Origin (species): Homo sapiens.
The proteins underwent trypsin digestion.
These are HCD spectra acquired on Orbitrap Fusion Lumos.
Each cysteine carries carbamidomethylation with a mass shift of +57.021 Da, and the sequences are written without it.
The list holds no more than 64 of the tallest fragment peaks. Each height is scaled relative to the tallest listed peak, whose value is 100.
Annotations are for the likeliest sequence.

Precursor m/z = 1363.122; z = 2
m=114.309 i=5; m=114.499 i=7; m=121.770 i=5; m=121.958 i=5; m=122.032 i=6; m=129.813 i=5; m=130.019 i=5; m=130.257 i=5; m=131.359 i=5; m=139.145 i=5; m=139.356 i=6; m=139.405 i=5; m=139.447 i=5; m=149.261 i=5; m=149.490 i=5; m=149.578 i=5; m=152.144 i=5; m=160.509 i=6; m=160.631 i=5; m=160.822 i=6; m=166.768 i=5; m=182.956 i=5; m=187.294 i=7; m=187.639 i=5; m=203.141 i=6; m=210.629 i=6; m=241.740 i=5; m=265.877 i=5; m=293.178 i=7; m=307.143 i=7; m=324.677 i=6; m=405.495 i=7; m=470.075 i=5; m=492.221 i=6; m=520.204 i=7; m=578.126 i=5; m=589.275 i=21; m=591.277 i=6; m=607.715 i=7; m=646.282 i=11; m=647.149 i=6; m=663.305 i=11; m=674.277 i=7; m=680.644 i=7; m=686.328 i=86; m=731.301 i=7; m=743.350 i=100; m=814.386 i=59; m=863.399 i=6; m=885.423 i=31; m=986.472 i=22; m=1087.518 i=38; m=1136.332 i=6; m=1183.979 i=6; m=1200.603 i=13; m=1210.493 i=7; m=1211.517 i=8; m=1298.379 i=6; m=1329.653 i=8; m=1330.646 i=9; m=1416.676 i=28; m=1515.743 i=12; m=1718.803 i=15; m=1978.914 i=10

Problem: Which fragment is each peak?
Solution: 307.143 = y2 +CK, 492.221 = y4 +GQ, 589.275 = y5 +P, 686.328 = y6 +P, 743.350 = y7 +G, 814.386 = y8 +A, 885.423 = y9 +A, 986.472 = y10 +T, 1087.518 = y11 +T, 1200.603 = y12 +I, 1329.653 = y13 +E, 1416.676 = y14 +S, 1515.743 = y15 +V, 1210.493 = b12, 674.277 = b7-NH3, 731.301 = b8-NH3, 1330.646 = y13 M+1

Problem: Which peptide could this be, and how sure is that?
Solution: {"ALNDGGYGPYSDVSEITTAAGPPGQCK": "high, 99%"}

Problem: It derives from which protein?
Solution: Fibronectin type III domain-containing protein 3B (FNDC3B, Q53EP0), residues 745 to 771.

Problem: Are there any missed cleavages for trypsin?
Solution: None.

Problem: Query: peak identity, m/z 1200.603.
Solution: What appears at m/z 1200.603 is y12, namely the last 12 residues (ITTAAGPPGQCK), charge 1+.